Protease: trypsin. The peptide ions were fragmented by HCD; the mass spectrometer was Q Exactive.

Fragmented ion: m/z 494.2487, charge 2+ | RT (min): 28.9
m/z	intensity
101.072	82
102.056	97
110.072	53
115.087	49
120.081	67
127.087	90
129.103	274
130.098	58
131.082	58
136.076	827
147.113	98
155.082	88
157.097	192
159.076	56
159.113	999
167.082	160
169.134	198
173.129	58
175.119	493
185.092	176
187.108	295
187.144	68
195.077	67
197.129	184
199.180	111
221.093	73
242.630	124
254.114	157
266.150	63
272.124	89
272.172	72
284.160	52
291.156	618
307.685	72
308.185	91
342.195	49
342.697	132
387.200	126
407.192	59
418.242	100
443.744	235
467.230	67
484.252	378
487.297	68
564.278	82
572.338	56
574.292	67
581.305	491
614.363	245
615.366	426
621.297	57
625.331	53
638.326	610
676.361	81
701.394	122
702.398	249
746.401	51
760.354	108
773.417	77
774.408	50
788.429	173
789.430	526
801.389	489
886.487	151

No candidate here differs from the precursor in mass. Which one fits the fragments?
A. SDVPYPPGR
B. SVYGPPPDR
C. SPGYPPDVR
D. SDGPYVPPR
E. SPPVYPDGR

B fits best.

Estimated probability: 99%
Peak assignments: 127.087 = internal GP-CO; 136.076 = Y immonium; 155.082 = internal GP; 159.113 = a2; 175.119 = y1; 187.108 = b2; 221.093 = internal YG; 242.630 = y4++; 291.156 = y5++; 387.200 = y3; 407.192 = b4; 467.230 = y4-NH3; 484.252 = y4; 564.278 = y5-NH3; 581.305 = y5; 621.297 = y6-NH3; 638.326 = y6; 801.389 = y7